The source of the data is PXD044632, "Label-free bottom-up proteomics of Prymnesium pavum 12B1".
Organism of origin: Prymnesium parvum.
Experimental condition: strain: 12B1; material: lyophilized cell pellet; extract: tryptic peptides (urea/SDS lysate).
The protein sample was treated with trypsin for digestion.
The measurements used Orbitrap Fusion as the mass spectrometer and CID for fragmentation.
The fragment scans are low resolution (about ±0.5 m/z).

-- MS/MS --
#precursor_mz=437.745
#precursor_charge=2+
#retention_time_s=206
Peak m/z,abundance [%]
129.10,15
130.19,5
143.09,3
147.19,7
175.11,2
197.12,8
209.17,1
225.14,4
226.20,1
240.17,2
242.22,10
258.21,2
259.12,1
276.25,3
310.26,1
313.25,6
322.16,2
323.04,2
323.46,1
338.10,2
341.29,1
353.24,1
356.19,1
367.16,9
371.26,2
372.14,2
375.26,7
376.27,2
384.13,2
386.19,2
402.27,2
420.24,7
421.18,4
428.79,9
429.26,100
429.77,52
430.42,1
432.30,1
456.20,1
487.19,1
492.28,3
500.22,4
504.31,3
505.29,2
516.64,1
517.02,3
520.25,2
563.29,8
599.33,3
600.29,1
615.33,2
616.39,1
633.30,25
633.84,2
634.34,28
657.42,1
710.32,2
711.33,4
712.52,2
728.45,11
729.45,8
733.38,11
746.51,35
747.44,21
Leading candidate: KIEEVEK - confident
PTMs: none
Elemental formula: C38H67N9O14
Theoretical neutral mass: 873.4807 Da
Cleavages seen: 6 of 6
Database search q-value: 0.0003
Observed mass: 873.475 Da
Assignments: y6 746.51 | y5 633.30 | y6 13C 747.44 | y1-H2O 129.10 | b6 728.45 | b2 242.22 | parent-H2O++ 428.79 | y3 375.26 | y1 147.19 | b4 500.22 | b6-NH3 711.33 | b2-NH3 225.14 | y4 504.31 | b5 599.33 | y2 276.25 | y2-H2O 258.21 | y3 13C 376.27 | b6-NH3 13C 712.52 | b5 13C 600.29